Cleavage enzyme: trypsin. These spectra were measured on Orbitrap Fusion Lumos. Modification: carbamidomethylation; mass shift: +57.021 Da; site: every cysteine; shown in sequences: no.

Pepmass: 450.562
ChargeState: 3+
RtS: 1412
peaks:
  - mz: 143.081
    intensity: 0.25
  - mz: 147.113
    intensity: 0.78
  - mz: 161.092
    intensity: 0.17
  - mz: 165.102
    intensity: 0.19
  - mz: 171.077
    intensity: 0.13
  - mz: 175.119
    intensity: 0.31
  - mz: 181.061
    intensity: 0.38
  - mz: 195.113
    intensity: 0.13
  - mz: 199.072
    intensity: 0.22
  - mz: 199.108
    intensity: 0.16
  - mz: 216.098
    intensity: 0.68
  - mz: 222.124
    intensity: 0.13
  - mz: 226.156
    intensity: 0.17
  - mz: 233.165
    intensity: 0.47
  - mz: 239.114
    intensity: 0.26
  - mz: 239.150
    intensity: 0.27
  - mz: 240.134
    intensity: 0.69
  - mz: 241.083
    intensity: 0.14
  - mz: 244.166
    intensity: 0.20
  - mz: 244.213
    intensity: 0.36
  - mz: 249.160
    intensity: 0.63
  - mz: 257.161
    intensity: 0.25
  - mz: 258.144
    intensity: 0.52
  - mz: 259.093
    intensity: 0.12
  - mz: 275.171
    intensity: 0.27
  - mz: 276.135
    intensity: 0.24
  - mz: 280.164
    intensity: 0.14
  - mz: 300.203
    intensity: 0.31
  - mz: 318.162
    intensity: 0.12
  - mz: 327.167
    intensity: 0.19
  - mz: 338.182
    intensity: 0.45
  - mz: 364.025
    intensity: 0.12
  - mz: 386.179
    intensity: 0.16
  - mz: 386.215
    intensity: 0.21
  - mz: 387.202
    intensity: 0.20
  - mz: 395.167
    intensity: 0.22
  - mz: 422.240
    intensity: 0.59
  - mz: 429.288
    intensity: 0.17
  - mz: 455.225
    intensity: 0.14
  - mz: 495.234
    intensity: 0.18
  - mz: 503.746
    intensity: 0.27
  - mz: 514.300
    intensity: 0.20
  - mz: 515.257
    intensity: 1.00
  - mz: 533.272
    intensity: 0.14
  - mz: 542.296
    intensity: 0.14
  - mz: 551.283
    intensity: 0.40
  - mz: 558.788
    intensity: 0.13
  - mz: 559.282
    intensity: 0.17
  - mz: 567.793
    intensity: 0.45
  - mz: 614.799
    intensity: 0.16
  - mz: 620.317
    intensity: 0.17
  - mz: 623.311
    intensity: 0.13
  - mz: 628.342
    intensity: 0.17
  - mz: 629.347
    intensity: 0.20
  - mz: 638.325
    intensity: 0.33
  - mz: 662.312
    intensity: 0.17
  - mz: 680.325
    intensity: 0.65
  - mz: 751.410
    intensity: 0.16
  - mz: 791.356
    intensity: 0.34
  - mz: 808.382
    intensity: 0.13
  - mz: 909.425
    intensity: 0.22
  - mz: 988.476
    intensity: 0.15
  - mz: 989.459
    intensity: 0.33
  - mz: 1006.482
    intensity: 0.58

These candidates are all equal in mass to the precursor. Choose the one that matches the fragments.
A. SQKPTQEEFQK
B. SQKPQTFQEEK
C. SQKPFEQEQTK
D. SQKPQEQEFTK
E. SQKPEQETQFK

SQKPTQEEFQK, listed as A.

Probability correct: 0.99
Matched peaks:
- y1+, 147.113
- b2+, 216.098
- y5+, 680.325
- y3+, 422.240
- y8+, 1006.482
- y2-NH3+, 258.144
- y9++, 567.793
- y4+, 551.283
- y6-NH3+, 791.356
- y8-NH3+, 989.459
- y8++, 503.746
- y2+, 275.171
- y2-H2O+, 257.161
- internal-FQ, 276.135
- y7+, 909.425
- b2-NH3+, 199.072
- a5+, 514.300
- b3-NH3+, 327.167
- y8-NH3++, 495.234
- y5-H2O+, 662.312
- internal-KP, 226.156
- y9-NH3++, 559.282
- internal-PT, 199.108
- y8-H2O+, 988.476
- internal-EE-H2O, 241.083
- b5+, 542.296
- y4-H2O+, 533.272
- y6+, 808.382
- y10-NH3++, 623.311
- y9-H2O++, 558.788
- internal-EE, 259.093